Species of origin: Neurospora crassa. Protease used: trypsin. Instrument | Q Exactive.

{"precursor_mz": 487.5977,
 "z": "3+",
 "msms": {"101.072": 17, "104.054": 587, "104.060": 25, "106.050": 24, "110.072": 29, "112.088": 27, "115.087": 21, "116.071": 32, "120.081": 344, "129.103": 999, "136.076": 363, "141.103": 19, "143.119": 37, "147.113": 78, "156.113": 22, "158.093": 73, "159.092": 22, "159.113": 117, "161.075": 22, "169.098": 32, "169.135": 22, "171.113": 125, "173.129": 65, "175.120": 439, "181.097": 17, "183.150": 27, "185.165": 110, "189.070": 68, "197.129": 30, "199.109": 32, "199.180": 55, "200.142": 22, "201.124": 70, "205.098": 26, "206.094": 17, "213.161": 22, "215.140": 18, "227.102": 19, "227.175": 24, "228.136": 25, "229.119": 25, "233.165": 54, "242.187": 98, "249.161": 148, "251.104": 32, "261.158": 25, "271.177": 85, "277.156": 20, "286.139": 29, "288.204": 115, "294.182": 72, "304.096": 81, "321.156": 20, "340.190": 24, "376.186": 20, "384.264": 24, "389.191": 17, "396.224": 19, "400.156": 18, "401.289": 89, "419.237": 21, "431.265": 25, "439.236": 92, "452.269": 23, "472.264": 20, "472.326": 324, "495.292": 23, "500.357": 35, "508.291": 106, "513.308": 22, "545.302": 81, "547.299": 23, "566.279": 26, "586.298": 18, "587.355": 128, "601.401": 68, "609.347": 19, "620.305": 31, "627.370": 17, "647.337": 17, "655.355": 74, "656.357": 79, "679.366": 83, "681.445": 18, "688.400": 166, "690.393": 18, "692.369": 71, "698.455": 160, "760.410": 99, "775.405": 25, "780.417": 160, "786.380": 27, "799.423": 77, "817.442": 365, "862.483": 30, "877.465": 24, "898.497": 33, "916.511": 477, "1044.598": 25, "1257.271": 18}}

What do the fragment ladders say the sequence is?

At charge 3+, a precursor m/z of 487.5977 gives a neutral mass of 1459.771 Da.

y ladder, read from the C-terminal end, beginning with water plus a proton (19.018):
y1 175.120: +156.102 = R
y2 288.204: +113.084 = L/I
y3 401.289: +113.085 = L/I
y4 472.326: +71.037 = A
y5 587.355: +115.029 = D
y6 688.400: +101.045 = T
y7 817.442: +129.042 = E
y8 916.511: +99.069 = V
y9 1044.598: +128.087 = K
Beyond the last y ion, up to the whole peptide (MH+): 416.18 = a gap that this step does not resolve

Reading the b ions from the N-terminus, with a proton (1.007) as the start:
b2 189.070: +188.063 = a gap (could be G + M, or S + T, in either order)
b3 304.096: +115.026 = D

b 304.096 plus y 1044.598 differs from the neutral mass plus two protons by 113.09 = L/I

What the steps support is [188.063 Da]DLKVETDALLR; they leave the rest open. I and L are not distinguished.

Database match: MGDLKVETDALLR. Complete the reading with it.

188.063 Da is MG, whose residues add up to 188.062.
Calculated mass 1459.770 Da; observed 1459.771 Da.

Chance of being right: 0.99
Annotated peaks:
| m/z | ion |
|---|---|
| 104.054 | imm(M) |
| 916.511 | y8 |
| 175.120 | y1 |
| 817.442 | y7 |
| 472.326 | y4 |
| 688.400 | y6 |
| 587.355 | y5 |
| 288.204 | y2 |
| 242.187 | int LK |
| 401.289 | y3 |
| 271.177 | y2-NH3 |
| 304.096 | b3 |
| 799.423 | y7-H2O |
| 158.093 | y1-NH3 |
| 294.182 | y5^2 |
| 201.124 | int DL-CO |
| 189.070 | b2 |
| 199.180 | int LL-CO |
| 898.497 | y8-H2O |
| 286.139 | int GDL |
| 112.088 | imm(R-NH3) |
| 1044.598 | y9 |
| 229.119 | int DL |
| 227.175 | int LL |
| 384.264 | y3-NH3 |
| 161.075 | a2 |